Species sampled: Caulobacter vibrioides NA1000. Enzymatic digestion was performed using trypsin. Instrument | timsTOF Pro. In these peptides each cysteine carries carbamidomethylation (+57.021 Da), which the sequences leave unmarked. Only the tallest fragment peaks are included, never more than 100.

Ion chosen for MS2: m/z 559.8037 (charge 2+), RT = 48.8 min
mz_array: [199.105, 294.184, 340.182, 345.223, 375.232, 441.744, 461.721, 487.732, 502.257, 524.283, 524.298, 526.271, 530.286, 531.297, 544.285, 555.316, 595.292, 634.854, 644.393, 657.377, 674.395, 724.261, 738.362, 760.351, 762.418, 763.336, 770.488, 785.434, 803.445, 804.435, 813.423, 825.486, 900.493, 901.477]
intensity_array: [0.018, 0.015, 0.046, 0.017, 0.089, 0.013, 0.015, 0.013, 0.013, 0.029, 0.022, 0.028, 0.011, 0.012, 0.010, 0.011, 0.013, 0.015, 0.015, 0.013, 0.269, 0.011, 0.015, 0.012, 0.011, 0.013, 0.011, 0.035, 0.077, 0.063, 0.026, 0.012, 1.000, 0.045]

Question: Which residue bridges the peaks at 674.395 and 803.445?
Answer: Gap of 129.050 observed, consistent with residue mass 129.043 for glutamate (E).

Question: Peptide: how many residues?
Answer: Residues: 9.

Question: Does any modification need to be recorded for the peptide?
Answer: No modification to report.

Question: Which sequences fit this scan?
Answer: AFPELWSLR (0.99)

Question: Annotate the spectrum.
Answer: y3 = 375.232, y5 = 674.395, y6 = 803.445, y7 = 900.493, y8++ = 524.283, y4-NH3 = 544.285, y5-NH3 = 657.377, y6-H2O = 785.434, y7-H2O++ = 441.744